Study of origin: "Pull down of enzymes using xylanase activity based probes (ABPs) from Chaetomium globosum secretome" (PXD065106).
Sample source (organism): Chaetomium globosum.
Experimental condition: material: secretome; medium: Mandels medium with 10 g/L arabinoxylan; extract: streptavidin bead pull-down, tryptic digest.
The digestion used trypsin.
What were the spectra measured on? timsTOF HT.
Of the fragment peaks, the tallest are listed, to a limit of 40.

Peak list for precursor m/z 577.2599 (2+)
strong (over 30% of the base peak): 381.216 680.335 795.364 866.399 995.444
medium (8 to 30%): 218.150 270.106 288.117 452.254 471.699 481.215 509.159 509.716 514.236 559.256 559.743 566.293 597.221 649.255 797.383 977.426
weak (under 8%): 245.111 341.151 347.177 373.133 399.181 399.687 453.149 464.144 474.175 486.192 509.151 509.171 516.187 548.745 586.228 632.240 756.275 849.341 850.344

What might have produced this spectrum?
GTEADNNAYAK
Estimated confidence: very strong
Other possibilities: -

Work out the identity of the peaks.
218.15 = y2 | 381.22 = y3 | 452.25 = y4 | 566.29 = y5 | 680.34 = y6 | 795.36 = y7 | 866.40 = y8 | 995.44 = y9 | 548.75 = y10++ | 288.12 = b3 | 474.18 = b5 | 977.43 = y9-H2O | 270.11 = b3-H2O | 341.15 = b4-H2O | 756.28 = b8-NH3

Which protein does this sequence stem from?
Uncharacterized protein (CHGG_01484, Q2HE70), residues 89 to 99.

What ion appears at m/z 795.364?
mz=795.364; ion=y7; description=the last 7 residues (DNNAYAK), charge 1+

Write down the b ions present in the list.
b3 and b5.